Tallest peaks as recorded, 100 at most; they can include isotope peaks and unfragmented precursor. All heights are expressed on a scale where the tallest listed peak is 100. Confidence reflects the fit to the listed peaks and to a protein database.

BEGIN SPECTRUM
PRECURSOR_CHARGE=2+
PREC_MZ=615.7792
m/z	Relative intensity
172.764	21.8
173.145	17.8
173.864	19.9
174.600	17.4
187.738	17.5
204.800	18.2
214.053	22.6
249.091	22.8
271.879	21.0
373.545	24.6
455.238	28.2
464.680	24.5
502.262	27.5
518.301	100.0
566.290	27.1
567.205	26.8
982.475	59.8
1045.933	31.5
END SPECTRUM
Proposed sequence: TM(ox)ETVSSSSSAK (confidence 60%); or another sequence or form (confidence 40%)
Interpreted peaks: 982.475 y(10)+, 249.091 b(2)+

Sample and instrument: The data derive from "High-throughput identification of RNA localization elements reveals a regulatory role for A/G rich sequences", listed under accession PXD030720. Origin (species): Mus musculus. Sample details: material: RNA pull-down eluate from differentiated neuronal cell lysate; extract: desthiobiotinylated RNA affinity purification. Proteolysis: trypsin. The instrument was Q Exactive HF. Charge deconvolution was applied to those fragments whose charge was readable.